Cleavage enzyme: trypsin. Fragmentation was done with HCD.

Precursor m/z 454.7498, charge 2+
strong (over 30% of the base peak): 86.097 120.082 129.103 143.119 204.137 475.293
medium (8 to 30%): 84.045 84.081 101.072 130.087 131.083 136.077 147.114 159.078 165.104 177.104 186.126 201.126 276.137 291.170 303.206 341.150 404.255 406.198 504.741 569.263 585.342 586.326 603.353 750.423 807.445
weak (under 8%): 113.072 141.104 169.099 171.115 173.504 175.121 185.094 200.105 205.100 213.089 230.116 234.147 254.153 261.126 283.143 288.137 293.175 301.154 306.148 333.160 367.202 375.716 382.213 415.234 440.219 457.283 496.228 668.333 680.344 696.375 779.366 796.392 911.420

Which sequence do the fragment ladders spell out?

The neutral mass calculated from the precursor m/z 454.7498 and charge 2+ is 907.485 Da.

y series, read from the C-terminus, beginning at water plus a proton (19.018):
y1 147.114: +128.096 = K
y2 204.137: +57.023 = G
y3 303.206: +99.069 = V
y4 404.255: +101.049 = T
y5 475.293: +71.038 = A
y6 603.353: +128.060 = Q
y7 750.423: +147.070 = F
y8 807.445: +57.022 = G
The whole peptide (MH+) lies 101.05 above the last y ion, matching T

Take a proton (1.007) as the start and read the b series from the N-terminus:
b2 159.078: +158.071 = a gap, perhaps A + S, or G + T
b3 306.148: +147.070 = F

The assignment is TGFQATVGK, and calculation gives its mass as 907.476 Da.

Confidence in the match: 0.99
Fragment ions: imm(F) = 120.082, y(1)-H2O = 129.103, y(2) = 204.137, y(5) = 475.293, b(2) = 159.078, y(6) = 603.353, y(2)-H2O = 186.126, imm(K-NH3) = 84.081, y(6)-NH3 = 586.326, a(2) = 131.083, y(3) = 303.206, y(1) = 147.114, y(4) = 404.255, imm(Q-NH3) = 84.045, int(GF-CO) = 177.104, y(8) = 807.445, int(TV) = 201.126, imm(Q) = 101.072, int(FQ) = 276.137, y(7) = 750.423, y(1)-NH3 = 130.087, y(6)-H2O = 585.342, b(3) = 306.148, int(QAT-H2O) = 283.143, y(6)-H2O(2+) = 293.175, y(7)(2+) = 375.716, int(GFQ) = 333.160, y(5)-H2O = 457.283, int(QA) = 200.105, int(GF) = 205.100, b(3)-H2O = 288.137, y(7)-NH3(2+) = 367.202, int(QAT) = 301.154